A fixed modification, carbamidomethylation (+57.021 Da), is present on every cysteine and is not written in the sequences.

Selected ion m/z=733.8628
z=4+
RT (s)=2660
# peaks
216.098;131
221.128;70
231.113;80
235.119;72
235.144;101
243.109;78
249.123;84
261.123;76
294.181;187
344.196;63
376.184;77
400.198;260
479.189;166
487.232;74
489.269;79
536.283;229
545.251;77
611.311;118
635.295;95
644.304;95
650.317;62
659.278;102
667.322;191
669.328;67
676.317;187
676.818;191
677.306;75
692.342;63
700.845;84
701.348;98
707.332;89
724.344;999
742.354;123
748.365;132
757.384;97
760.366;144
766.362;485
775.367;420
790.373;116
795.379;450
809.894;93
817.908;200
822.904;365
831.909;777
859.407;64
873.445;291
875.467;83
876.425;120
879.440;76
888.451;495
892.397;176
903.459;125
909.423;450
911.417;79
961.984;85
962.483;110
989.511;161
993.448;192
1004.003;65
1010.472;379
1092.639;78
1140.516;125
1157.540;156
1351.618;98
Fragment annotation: y2 +FK (294.181), y4 +NQ (536.283), y5 +M (667.322), y6 +G (724.344), y7 +A (795.379), y8 +N (909.423), y9 +T (1010.472), y10 +F (1157.540), b3 +YVH (400.198), b4 +S (487.232), b7 +SSV (760.366), b8 +I (873.445), b12 (1351.618), b12(2+) (676.317), b14(2+) +PT (775.367), b15(2+) +L (831.909), b16(2+) +L (888.451), b17(2+) +F (961.984), y8-NH3 (892.397), y9-NH3 (993.448), y10-NH3 (1140.516), b7-H2O (742.354), b14-H2O(2+) (766.362), b15-H2O(2+) (822.904), b16-H2O(2+) (879.440), a2 (235.144), int(TN) (216.098), int(FT-CO) (221.128), int(FT-H2O) (231.113), int(PH) (235.119), int(NQ) (243.109), int(FT) (249.123), int(PHED) (479.189), b12(2+) M+1 (676.818), b17(2+) M+1 (962.483)
What it could be:
1) YVHSSSVIPHEDPTLLFTNAGMNQFK	almost certain, 99%
Monoisotopic mass: 2931.4225 Da
Explained intensity: 76%
Bonds covered: 15 of 25
Protein: Alanine--tRNA ligase (NEZAVI_LOCUS494, A0A9P0DY89)
Position in protein: 22-47
Taxon: Nezara viridula
Order taken from the database: Y1-H3, S5-V7, P9-D12, P13-T14, N23-Q24, F25-K26
Probably mixed in: DGTGFLQCVLNDK, charge 2, m/z 733.85; its peaks: y3 (376.184), y4 (489.269), y6 (748.365), y7 (876.425), y8 (989.511)

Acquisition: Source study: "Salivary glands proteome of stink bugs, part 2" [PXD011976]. This sample is of Nezara viridula origin. Conditions of this sample: material: salivary glands; sex and stage: mature female; extract: soluble protein extract, trypsin digest. Proteolysis: trypsin. Recorded on Q Exactive Plus.